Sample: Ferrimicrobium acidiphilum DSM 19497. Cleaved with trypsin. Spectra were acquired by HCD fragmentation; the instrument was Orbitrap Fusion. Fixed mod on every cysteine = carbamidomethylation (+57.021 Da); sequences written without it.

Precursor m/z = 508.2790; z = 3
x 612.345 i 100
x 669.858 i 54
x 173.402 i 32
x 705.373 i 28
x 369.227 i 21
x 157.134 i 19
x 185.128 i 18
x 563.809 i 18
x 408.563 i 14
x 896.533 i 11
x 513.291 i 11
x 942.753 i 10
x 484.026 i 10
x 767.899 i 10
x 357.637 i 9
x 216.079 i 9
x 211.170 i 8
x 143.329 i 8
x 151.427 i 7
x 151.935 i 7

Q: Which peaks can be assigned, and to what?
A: 157.13 a2; 185.13 b2; 369.23 y3; 408.56 y11 3+; 513.29 y9 2+; 563.81 y10 2+; 612.35 y11 2+; 669.86 y12 2+; 705.37 y13 2+; 896.53 y8

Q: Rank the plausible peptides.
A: LADPTEQATVKPPR
Chance of being right: 0.99